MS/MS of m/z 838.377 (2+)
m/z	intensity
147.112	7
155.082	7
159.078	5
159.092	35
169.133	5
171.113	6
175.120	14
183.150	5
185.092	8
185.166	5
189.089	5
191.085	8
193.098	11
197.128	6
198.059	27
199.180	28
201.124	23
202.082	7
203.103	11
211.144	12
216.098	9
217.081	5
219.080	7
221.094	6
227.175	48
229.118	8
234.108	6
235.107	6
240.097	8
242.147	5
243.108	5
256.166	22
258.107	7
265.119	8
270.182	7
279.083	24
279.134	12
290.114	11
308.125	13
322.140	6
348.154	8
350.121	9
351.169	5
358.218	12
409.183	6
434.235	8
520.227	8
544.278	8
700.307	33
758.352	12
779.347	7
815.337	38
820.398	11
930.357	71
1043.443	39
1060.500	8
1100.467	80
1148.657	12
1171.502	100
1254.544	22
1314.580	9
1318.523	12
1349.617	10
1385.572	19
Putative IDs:
- LLMM[Oxidation]AGIDDCYTSAR	0.99
PTMs: oxidation on M4; Formula: C69H114N18O24S3; Calculated monoisotopic mass: 1674.7415 Da; Bonds covered: 10 of 14; Residues the ladder does not order: C10-Y11, T12-A14
Interpreted peaks:
* 171.113 = internal-GI
* 175.120 = y1
* 189.089 = internal-TS
* 191.085 = internal-M[Oxidation]A-CO
* 199.180 = a2
* 201.124 = internal-ID-CO
* 219.080 = internal-M[Oxidation]A
* 227.175 = b2
* 229.118 = internal-ID
* 242.147 = internal-AGI
* 265.119 = internal-YT
* 279.083 = internal-MM[Oxidation]
* 350.121 = internal-MM[Oxidation]A
* 358.218 = b3
* 434.235 = y4
* 700.307 = y6
* 815.337 = y7
* 930.357 = y8
* 1043.443 = y9
* 1100.467 = y10
* 1171.502 = y11
* 1254.544 = y12-CH4SO
* 1318.523 = y12
* 1385.572 = y13-CH4SO

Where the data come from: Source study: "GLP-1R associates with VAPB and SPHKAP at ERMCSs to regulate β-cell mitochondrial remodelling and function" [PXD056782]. The biological source of the sample is Rattus norvegicus. Conditions of this sample: material: beta cell line (insulinoma cells); extract: anti-FLAG co-immunoprecipitate, on-bead tryptic digest. Digested with trypsin. Fragmentation: HCD; instrument: Q Exactive.